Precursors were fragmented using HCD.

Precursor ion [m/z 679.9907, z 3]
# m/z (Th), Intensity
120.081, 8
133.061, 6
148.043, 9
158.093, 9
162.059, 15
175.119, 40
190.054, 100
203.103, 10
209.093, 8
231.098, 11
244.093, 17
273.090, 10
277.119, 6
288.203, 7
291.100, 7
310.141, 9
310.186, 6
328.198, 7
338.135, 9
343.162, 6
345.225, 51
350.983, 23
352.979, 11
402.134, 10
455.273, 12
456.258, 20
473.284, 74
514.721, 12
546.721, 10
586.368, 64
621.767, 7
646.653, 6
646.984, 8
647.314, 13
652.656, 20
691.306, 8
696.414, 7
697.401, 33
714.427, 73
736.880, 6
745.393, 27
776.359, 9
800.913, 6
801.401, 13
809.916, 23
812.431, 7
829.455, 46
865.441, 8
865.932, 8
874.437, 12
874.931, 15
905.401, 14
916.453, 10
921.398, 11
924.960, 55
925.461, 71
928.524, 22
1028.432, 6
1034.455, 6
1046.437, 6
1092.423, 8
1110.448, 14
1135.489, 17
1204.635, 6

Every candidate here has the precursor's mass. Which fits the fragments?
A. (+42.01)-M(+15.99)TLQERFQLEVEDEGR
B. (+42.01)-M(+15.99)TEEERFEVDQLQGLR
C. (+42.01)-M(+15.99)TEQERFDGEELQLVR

Selected: B, (+42.01)-M(+15.99)TEEERFEVDQLQGLR. b and y ion matches: 5 for A, 16 for B and 6 for C.

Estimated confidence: 99%
Fragment ions:
| m/z | ion |
|---|---|
| 120.081 | imm F |
| 158.093 | y1-NH3 |
| 162.059 | a1 |
| 175.119 | y1 |
| 190.054 | b1 |
| 203.103 | internal TE-CO |
| 231.098 | internal TE |
| 244.093 | internal DQ |
| 273.090 | b2-H2O |
| 277.119 | internal FE |
| 288.203 | y2 |
| 291.100 | b2 |
| 328.198 | y3-NH3 |
| 343.162 | internal VDQ |
| 345.225 | y3 |
| 402.134 | b3-H2O |
| 455.273 | y4-H2O |
| 456.258 | y4-NH3 |
| 473.284 | y4 |
| 546.721 | b8-H2O++ |
| 586.368 | y5 |
| 697.401 | y6-NH3 |
| 714.427 | y6 |
| 736.880 | y12-NH3++ |
| 745.393 | y12++ |
| 800.913 | y13-H2O++ |
| 801.401 | y13-NH3++ |
| 809.916 | y13++ |
| 812.431 | y7-NH3 |
| 829.455 | y7 |
| 874.437 | y14++ |
| 874.931 | y14++ isotope |
| 916.453 | y15-NH3++ |
| 924.960 | y15++ |
| 925.461 | y15++ isotope |
| 928.524 | y8 |
| 1092.423 | b8-H2O |
| 1110.448 | b8 |
| 1204.635 | y10 |